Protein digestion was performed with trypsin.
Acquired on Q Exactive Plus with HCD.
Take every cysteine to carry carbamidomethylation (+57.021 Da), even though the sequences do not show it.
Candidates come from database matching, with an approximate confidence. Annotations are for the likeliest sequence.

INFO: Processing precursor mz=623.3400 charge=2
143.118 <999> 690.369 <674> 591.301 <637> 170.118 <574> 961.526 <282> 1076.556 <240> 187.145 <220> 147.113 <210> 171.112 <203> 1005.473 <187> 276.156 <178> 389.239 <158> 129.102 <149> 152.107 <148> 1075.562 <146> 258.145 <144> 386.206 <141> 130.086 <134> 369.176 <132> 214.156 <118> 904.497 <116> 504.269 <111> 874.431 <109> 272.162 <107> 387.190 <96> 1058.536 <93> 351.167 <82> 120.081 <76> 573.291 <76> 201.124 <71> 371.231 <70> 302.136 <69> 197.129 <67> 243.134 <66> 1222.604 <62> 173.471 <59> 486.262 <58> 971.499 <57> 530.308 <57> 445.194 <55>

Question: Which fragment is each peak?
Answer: a2 at 143.118, y6 at 690.369, y5 at 591.301, y8 at 961.526, y1 at 147.113, b2 at 171.112, y2 at 276.156, y3 at 389.239, y1-H2O at 129.102, y9 at 1075.562, y2-H2O at 258.145, internal NGK(+86.04) at 386.206, y1-NH3 at 130.086, y7 at 904.497, y4 at 504.269, internal GK(+86.04) at 272.162, y9-NH3 at 1058.536, y5-H2O at 573.291, y3-H2O at 371.231, internal VSD at 302.136, internal LE at 243.134, y4-H2O at 486.262, internal SDLE at 445.194

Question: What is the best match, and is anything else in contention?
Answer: GLNGK(+86.04)VSDLEK [probable]

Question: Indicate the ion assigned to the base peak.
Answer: m/z 143.118 corresponds to a2, i.e. the first 2 residues (GL), charge 1+, minus CO.

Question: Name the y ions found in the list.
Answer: y1, y2, y3, y4, y5, y6, y7, y8 and y9.

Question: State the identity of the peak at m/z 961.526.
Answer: At m/z 961.526 the ion is y8, which denotes the last 8 residues (GKVSDLEK), charge 1+.

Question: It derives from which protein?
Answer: Spectrin alpha chain, non-erythrocytic 1 (Sptan1, P16546), residues 1953 to 1963.